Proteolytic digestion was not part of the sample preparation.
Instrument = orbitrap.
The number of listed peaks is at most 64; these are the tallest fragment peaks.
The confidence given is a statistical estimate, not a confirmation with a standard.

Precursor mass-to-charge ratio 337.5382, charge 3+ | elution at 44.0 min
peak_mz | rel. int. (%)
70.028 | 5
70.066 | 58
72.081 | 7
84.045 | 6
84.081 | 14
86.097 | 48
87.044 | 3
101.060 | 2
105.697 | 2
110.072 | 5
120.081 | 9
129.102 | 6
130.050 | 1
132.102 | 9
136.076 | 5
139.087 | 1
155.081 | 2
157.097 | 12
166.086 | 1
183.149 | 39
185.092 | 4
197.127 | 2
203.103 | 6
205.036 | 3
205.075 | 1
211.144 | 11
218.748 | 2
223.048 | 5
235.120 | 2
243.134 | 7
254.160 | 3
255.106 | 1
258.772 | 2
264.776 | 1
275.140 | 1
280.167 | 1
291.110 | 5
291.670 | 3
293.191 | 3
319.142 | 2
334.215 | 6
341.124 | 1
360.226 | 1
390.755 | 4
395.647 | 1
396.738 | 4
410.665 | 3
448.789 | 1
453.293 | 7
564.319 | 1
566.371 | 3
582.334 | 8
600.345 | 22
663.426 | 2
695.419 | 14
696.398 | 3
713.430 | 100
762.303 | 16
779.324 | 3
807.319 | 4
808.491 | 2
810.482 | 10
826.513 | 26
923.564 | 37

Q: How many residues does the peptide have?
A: It has 9 residues.

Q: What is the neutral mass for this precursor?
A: 1009.593 Da, i.e. (m/z − 1.00728) × 3.

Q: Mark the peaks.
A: 70.066 imm. P, 84.045 imm. Q-NH3, 86.097 imm. L/I, 157.097 a2, 183.149 internal PL-CO, 185.092 b2, 203.103 y2, 211.144 internal PL, 280.167 b3-H2O, 291.670 b5²⁺, 293.191 y5²⁺, 564.319 b5-H2O, 582.334 b5, 695.419 b6, 696.398 y6-NH3, 713.430 y6, 826.513 y7, 923.564 y8

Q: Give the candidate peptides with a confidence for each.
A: SPLQRILPS
Match probability: 98%

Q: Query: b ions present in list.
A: b2, b5 and b6.

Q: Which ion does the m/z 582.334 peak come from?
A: m/z 582.334 is b5: the first 5 residues (SPLQR), charge 1+.